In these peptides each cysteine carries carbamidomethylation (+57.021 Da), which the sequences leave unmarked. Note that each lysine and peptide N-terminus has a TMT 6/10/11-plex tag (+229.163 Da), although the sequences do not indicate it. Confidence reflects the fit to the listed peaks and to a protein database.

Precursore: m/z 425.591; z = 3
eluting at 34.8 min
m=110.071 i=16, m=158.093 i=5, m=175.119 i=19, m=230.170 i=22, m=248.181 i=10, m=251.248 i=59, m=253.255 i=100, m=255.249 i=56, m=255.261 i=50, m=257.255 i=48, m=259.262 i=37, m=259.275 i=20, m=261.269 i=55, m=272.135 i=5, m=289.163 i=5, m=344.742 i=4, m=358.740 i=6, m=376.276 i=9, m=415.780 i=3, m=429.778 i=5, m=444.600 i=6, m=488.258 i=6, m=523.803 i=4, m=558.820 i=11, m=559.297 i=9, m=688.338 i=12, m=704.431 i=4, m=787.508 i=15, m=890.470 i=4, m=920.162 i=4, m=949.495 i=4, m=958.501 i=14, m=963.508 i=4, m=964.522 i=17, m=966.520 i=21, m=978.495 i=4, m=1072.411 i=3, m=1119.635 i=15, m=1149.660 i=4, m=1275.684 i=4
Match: KEAAQNR, probability 90%
Mods: only the fixed ones; Monoisotopic mass: 1273.7508 Da; Explained intensity: 15%; Protein match: U6 snRNA-associated Sm-like protein LSm2 (MGAL_10B001375, A0A8B6G5B6); Species: Mytilus galloprovincialis; Order not shown by the fragments: none
Labelled peaks: 175.12 is y1; 289.16 is y2; 488.26 is y4; 559.30 is y5; 688.34 is y6; 358.74 is b2²⁺; 787.51 is b3; 429.78 is b4²⁺; 158.09 is y1-NH3; 272.14 is y2-NH3; 230.17 is tag ion

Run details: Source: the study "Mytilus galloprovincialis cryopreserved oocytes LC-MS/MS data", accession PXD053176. The sample analysed here came from Mytilus galloprovincialis. Protein extraction, acetone precipitation, TCEP reduction, iodoacetamide alkylation, trypsin digestion, TMT10plex labelling, multiplexing and pre-fractionation into 8 fractions; LC-ESI-MS/MS on an LTQ Orbitrap Elite. Conditions of this sample: material: oocytes; multiplexed conditions: seawater control, DMSO 1.5 M, ethylene glycol 1.5 M, each cryoprotectant with flash freezing or monitored slow freezing; fraction: 4. Proteins were subjected to digestion with trypsin. The instrument in this experiment was LTQ Orbitrap Elite.